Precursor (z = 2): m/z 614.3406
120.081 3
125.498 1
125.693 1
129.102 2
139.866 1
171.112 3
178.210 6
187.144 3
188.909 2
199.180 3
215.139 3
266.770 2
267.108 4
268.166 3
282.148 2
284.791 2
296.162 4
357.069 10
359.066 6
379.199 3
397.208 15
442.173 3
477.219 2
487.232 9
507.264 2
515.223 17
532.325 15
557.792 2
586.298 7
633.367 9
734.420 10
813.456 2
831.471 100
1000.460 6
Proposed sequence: [Gln->pyro-Glu]-QALTPTTPLFR [99%]
Formula: C57H90N14O16 | Theoretical neutral mass: 1226.6659 Da | Cleavages seen: 5 of 10 | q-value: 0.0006 | Measured neutral mass: 1226.667 Da | Stretches of unproven order: Q1-L3, P8-R11
Fragment matches: 120.081 (imm(F)), 187.144 (int LT-CO), 215.139 (int LT), 268.166 (a3), 296.162 (b3), 379.199 (b4-H2O), 397.208 (b4), 532.325 (y4), 633.367 (y5), 734.420 (y6), 813.456 (y7-H2O), 831.471 (y7)

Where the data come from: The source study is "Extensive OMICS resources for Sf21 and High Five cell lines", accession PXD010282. Species listed for the study: Spodoptera frugiperda and Trichoplusia ni. Sample details: strain: High Five; material: cells; extract: tryptic peptides, high pH reversed-phase prefractionated; method: MaxQuant Andromeda peak list, HCD FTMS. Protease for the digest: trypsin. Fragment m/z values are singly charged equivalents where a charge could be assigned, and as recorded otherwise.